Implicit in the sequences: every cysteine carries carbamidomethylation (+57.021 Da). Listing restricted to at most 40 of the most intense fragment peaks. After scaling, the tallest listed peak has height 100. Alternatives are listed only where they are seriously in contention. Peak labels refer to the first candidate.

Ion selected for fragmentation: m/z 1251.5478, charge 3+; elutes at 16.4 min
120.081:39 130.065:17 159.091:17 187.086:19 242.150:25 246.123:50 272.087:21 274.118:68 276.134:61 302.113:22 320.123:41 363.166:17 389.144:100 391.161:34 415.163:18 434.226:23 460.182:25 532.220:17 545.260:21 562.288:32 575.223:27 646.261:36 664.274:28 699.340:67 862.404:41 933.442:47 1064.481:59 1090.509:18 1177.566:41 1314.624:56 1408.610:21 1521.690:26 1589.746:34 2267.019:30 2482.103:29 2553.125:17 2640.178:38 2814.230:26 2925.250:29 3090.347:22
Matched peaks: 434.226 is y4, 562.288 is y5 +Q, 699.340 is y6 +H, 862.404 is y7 +Y, 933.442 is y8 +A, 1064.481 is y9 +M, 1177.566 is y10 +L, 1314.624 is y11 +H, 1589.746 is y13 +FQ, 2482.103 is y21, 2553.125 is y22 +A, 2640.178 is y23 +S, 2814.230 is y25 +SS, 274.118 is b2 +SW, 389.144 is b3 +D, 664.274 is b6 +FGA, 545.260 is y5-17, 2925.250 is y26-17, 575.223 is b5-18, 646.261 is b6-18, 246.123 is a2, 276.134 is FQ internal, 302.113 is WD internal, 320.123 is DFG internal, 363.166 is FQS internal, 391.161 is DFGA internal, 120.081 is imm F, 159.091 is imm W
Best candidate: SWDFGAFQSSSATDSSMEEIFQHLMAYHQEASK (confidence 99%)
Modified residues: none
Chemical formula: C164H234N42O56S2
Calculated mass: 3751.6195 Da
Intensity explained: 81%
Bonds covered: 16 of 32
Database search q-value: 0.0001
Order not shown by the fragments: S1-W2, F4-A6, F7-Q8, T13-I20, F21-Q22, E30-K33

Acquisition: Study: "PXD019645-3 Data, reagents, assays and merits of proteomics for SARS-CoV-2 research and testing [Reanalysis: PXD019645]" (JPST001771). Recorded for this sample: material: cells. Cleaved with trypsin. Measurements were performed with Orbitrap Fusion Lumos as the instrument.